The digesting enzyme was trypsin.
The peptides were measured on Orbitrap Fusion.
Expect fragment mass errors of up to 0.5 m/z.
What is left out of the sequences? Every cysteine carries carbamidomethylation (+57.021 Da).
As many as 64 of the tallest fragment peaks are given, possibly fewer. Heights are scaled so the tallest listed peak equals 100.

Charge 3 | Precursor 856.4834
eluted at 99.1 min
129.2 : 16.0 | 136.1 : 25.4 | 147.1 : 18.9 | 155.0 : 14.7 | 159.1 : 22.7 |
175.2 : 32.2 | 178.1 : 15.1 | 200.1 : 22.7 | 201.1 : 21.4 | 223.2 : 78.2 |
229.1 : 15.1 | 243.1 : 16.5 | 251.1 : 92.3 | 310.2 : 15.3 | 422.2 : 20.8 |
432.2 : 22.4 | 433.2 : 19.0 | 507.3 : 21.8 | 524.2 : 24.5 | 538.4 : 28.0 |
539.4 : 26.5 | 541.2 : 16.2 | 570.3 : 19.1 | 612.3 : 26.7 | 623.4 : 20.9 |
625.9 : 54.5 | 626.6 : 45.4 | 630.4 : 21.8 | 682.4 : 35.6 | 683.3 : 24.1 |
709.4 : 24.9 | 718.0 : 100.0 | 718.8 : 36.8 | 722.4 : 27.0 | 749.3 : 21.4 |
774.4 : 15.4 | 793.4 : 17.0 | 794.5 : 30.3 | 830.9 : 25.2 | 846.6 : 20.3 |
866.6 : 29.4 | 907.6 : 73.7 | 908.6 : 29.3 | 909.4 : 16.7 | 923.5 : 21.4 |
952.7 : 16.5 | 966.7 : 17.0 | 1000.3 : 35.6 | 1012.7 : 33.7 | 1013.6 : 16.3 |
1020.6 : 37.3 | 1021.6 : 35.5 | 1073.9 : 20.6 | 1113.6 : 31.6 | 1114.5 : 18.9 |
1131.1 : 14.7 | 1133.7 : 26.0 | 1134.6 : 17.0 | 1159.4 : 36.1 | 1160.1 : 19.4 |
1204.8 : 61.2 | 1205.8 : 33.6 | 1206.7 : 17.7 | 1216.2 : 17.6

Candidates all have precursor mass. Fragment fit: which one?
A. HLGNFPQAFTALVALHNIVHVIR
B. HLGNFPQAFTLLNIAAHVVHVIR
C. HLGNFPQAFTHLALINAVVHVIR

Choose C, HLGNFPQAFTHLALINAVVHVIR.

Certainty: 99%
Fragment annotation: y1 175.2, a2 223.2, b2 251.1, b4 422.2, y4 524.2, y5 623.4, b11++ 625.9, b12++ 682.4, b13++ 718.0, y6 722.4, b14++ 774.4, y7 793.4, b7 794.5, b15++ 830.9, y8 907.6, y8 isotope 908.6, b17++ 923.5, y18++ 1000.3, b9 1012.7, b9 isotope 1013.6, y9 1020.6, y19++ 1073.9, b10 1113.6, b10 isotope 1114.5, y20++ 1131.1, y10 1133.7, y10 isotope 1134.6, y21++ 1159.4, y11 1204.8, y11 isotope 1205.8